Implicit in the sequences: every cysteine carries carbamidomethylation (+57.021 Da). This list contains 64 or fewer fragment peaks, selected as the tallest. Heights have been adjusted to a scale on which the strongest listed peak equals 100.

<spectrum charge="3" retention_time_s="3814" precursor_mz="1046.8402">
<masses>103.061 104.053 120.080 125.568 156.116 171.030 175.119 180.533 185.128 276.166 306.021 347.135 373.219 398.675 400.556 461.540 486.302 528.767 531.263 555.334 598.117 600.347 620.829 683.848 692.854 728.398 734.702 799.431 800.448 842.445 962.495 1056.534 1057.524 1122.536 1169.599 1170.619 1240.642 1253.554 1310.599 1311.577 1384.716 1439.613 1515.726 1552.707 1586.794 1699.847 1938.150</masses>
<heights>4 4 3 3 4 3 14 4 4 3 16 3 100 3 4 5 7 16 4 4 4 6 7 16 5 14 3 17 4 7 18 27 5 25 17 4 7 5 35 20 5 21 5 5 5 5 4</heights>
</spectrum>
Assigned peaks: 373.219 (y3), 1310.599 (y11), 1056.534 (b10), 1122.536 (y9), 1439.613 (y12), 962.495 (y8), 1169.599 (b11), 799.431 (y7), 528.767 (b10++), 683.848 (b14-H2O++), 175.119 (y1), 728.398 (y6), 620.829 (b12++), 486.302 (y4), 1240.642 (b12), 842.445 (b8), 600.347 (y5), 1699.847 (b17), 1384.716 (b14), 1515.726 (b15), 1552.707 (y13), 1253.554 (y10), 1586.794 (b16), 692.854 (b14++), 185.128 (int(AI)), 104.053 (M immonium), 555.334 (b5), 347.135 (int(ASGM)), 276.166 (y2)
Plausible peptides:
* VAIDRGTEVDIASGMAIEGMCYAQNIPTR	99%
Elemental formula: C131H216N38O45S3
Calculated monoisotopic mass: 3137.4944 Da
Precursor error: +1.4 ppm
Matched intensity: 81%
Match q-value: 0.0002
From protein: Enoyl-CoA hydratase domain-containing protein 2, mitochondrial (ECHDC2, Q86YB7)
Protein positions: 244-272
Precursor neutral mass: 3137.499 Da
Residues the ladder does not order: V1-R5, G6-E8, V9-D10, S13-G14

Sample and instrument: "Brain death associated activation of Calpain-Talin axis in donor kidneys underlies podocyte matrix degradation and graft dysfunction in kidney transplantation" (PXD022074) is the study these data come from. The material is from Homo sapiens. Experimental condition: run type: fraction series; material: kidney cortex biopsy, pooled; fraction: gel slice 17. The protein sample was treated with trypsin for digestion. The experiment used Q Exactive HF as its mass spectrometer.